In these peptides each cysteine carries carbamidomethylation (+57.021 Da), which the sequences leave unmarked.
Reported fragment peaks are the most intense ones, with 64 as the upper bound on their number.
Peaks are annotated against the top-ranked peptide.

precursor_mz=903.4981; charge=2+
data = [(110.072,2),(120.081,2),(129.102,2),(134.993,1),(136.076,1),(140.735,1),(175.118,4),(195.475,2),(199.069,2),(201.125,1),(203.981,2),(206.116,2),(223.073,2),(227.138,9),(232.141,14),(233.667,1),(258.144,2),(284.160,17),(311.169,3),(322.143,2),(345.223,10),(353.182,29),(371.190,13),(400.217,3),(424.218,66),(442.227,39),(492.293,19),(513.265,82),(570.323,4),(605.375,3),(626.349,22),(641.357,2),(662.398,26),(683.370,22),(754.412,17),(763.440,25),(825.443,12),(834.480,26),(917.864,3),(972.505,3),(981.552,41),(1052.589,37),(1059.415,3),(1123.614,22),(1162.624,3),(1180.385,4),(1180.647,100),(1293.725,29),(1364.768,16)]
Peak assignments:
- 175.118: y_1
- 232.141: y_2
- 345.223: y_3
- 492.293: y_4
- 605.375: y_5
- 662.398: y_6
- 763.440: y_7
- 834.480: y_8
- 981.552: y_9
- 1052.589: y_10
- 1123.614: y_11
- 1180.647: y_12
- 1293.725: y_13
- 1364.768: y_14
- 227.138: b_2
- 284.160: b_3
- 371.190: b_4
- 442.227: b_5
- 513.265: b_6
- 626.349: b_7
- 683.370: b_8
- 754.412: b_9
- 825.443: b_10
- 972.505: b_11
- 1162.624: y_12-H2O
- 353.182: b_4-H2O
- 424.218: b_5-H2O
- 258.144: int. LGS
- 120.081: Imm-F
Putative peptide: [Acetyl]-ALGSAALGAAFATGLFLGR
Certainty: 0.99
Formula: C83H132N22O23
Precursor mass error: -1.1 ppm
Cleavages seen: 17 of 18
Species: Homo sapiens
Measured neutral mass: 1804.982 Da
Order not fixed by the main ion series: A1-L2

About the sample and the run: The sample was obtained from Homo sapiens. Ions fragmented via HCD.